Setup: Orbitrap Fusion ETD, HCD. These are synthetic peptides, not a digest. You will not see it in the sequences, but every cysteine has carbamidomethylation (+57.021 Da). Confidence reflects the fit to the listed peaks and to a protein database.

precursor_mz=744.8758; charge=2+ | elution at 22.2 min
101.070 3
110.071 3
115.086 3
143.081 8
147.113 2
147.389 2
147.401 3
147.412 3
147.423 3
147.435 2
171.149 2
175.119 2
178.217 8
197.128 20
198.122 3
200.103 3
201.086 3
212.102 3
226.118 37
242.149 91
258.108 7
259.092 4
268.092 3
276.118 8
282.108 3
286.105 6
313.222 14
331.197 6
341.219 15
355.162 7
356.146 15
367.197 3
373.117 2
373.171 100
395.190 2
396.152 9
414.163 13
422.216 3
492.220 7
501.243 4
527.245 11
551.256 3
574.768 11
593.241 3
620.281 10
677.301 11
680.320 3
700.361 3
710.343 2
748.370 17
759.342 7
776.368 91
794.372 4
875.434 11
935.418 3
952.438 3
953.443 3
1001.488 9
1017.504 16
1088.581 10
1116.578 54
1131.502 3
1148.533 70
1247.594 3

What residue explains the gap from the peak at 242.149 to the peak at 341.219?
Gap 99.070: valine (V), residue mass 99.068.

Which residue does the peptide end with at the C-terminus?
It is glutamate (E).

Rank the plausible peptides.
1. AAVVPQEHQGVPQE: 0.99

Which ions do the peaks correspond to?
101.07 -> imm. Q | 110.07 -> imm. H | 115.09 -> a2 | 143.08 -> b2 | 197.13 -> internal VP | 198.12 -> internal PQ-CO | 226.12 -> internal PQ | 242.15 -> b3 | 258.11 -> y2-H2O | 259.09 -> y2-NH3 | 276.12 -> y2 | 313.22 -> a4 | 341.22 -> b4 | 355.16 -> y3-H2O | 356.15 -> y3-NH3 | 373.17 -> y3 | 422.22 -> internal HQGV | 492.22 -> internal PQEH | 574.77 -> y10++ | 620.28 -> internal PQEHQ | 677.30 -> internal PQEHQG | 776.37 -> y7-H2O | 794.37 -> y7 | 1017.50 -> b10 | 1088.58 -> a11 | 1116.58 -> b11 | 1131.50 -> y10-NH3 | 1148.53 -> y10 | 1247.59 -> y11

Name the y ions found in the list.
y2, y3, y7, y10 and y11.

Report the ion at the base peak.
At m/z 373.171: y3, corresponding to the last 3 residues (PQE), charge 1+.

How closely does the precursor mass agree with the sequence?
Calculated m/z 744.8757 implies an error of +0.1 ppm.